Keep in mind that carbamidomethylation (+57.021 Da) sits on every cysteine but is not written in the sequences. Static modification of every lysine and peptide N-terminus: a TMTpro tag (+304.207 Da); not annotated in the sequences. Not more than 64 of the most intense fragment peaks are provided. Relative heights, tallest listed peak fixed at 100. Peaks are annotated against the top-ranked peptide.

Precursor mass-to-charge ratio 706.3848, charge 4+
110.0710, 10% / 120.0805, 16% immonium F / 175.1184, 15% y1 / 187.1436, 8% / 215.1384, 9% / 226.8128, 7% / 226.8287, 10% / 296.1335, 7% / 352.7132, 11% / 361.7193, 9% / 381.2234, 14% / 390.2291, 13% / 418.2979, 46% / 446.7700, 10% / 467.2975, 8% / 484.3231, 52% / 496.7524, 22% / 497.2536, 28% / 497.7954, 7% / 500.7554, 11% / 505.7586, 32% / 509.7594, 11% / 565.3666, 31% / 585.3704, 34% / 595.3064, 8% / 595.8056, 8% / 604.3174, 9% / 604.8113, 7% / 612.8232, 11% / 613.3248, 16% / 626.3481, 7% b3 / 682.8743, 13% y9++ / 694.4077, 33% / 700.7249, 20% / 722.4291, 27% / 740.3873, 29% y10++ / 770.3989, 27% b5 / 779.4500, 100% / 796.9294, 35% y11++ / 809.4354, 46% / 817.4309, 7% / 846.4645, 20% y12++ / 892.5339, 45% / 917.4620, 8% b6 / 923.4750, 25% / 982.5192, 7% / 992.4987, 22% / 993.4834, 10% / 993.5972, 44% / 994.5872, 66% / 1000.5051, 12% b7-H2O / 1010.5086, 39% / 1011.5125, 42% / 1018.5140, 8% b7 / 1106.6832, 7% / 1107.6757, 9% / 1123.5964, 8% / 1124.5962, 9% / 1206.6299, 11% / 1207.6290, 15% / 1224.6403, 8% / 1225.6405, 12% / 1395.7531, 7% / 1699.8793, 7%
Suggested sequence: ASYSGFTLVLDSQQVEEGKR
How sure: 90%
Modified residues: only the fixed ones | Formula: C112[13C]14H202N28[15N]4O40 | Monoisotopic mass: 2821.5107 Da | Matched intensity: 15% | Cleavages seen: 9 of 19 | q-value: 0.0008 | Precursor neutral mass: 2821.510 Da | Stretches of unproven order: A1-Y3, S4-G5, S12-K19
Probable co-eluting peptide: IFEDNSLTIGHTPLVR/3 at m/z 706.06, with y4 484.3231, b2 565.3666, y5 585.3704, b3 694.4077, y6 722.4291, y7 779.4500, b4 809.4354, y8 892.5339, b5 923.4750, b6 1010.5086, b7 1123.5964, b8 1224.6403

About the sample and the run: The protease used was trypsin. MS instrument: Orbitrap Fusion Lumos.